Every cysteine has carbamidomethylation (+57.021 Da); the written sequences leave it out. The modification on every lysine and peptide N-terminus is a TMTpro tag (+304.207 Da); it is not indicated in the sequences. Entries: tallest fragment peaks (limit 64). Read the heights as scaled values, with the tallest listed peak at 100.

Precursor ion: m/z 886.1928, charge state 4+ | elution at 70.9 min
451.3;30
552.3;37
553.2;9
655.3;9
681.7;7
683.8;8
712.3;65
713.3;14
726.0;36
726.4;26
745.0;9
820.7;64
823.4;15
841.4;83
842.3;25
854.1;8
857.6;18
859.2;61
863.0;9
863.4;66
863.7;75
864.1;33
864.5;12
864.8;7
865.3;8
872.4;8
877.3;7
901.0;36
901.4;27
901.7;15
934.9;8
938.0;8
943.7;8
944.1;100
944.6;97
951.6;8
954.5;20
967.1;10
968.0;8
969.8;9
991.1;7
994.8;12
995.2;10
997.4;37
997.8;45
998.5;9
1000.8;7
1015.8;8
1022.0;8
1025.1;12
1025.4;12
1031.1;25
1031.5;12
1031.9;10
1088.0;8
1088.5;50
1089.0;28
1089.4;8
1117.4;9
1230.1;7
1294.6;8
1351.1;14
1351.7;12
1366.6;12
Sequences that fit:
1) DKATFGCHDGYSLDGPEEIECTK (almost certain, 99%)
Precursor mass error: +2.8 ppm | Intensity explained: 52% | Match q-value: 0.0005 | Measured neutral mass: 3540.742 Da
Ion assignments: y1+ at 451.3, y2+ at 552.3, y2+ 13C at 553.2, y8++ at 655.3, y9++ at 683.8, y3+ at 712.3, y3+ 13C at 713.3, b14+++ at 726.0, b17+++ or b9++ at 820.7, y4-H2O+ at 823.4, y4+ at 841.4, y4+ 13C at 842.3, b18+++ at 863.7, b19+++ at 901.0, b20+++ at 944.1, y14++ at 951.6, y5+ at 954.5, b13-H2O++ at 1022.0, b13++ at 1031.1, b14++ at 1088.5, b15++ at 1117.4, b17++ at 1230.1, b18++ at 1294.6, b19++ at 1351.1, y9+ at 1366.6

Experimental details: The biological material was derived from Macaca mulatta. Conditions of this sample: run type: fraction series; material: seminal fluid; mixed conditions: pre-THC, moderate THC, heavy THC and post-discontinuation samples plus pooled reference. Digestion enzyme: trypsin. The experiment used Orbitrap Fusion as its mass spectrometer. Fragments were measured at unit resolution, so match them within 0.5 m/z.